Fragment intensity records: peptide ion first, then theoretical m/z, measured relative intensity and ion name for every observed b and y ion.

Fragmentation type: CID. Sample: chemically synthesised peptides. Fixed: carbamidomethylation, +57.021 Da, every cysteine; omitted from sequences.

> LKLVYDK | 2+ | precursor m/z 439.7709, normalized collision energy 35
147.1128 3 y1
242.1863 21 b2
262.1397 2 y2
309.2047 1 b5(2+)
319.1814 1 y5(2+)
355.2704 6 b3
383.2289 11 y6(2+)
425.2031 11 y3
454.3388 4 b4
524.2715 16 y4
617.4021 2 b5
637.3555 100 y5
732.4291 9 b6
765.4505 5 y6

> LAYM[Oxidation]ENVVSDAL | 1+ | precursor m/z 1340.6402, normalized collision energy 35
405.1980 1 y4
495.2272 2 b4
504.2664 1 y5
603.3348 1 y6
624.2698 4 b5
717.3777 2 y7
738.3127 7 b6
837.3811 43 b7
846.4203 3 y8
936.4495 65 b8
993.4557 4 y9
1023.4816 15 b9
1138.5085 49 b10
1156.5190 13 y10
1209.5457 100 b11
1227.5562 1 y11

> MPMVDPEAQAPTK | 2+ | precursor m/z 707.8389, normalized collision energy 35
229.1005 4 b2
248.1605 1 y2
308.1767 1 y6(2+)
345.2133 8 y3
360.1410 20 b3
416.2504 7 y4
421.2243 6 y8(2+)
459.2094 9 b4
528.2720 4 y10(2+)
544.3090 8 y5
574.2364 100 b5
615.3461 44 y6
642.3187 49 y12(2+)
800.3317 3 b7
841.4414 72 y8
871.3688 5 b8
956.4683 54 y9
999.4274 6 b9
1055.5367 21 y10
1070.4645 7 b10
1167.5173 1 b11
1186.5773 12 y11
1268.5649 5 b12
1283.6300 6 y12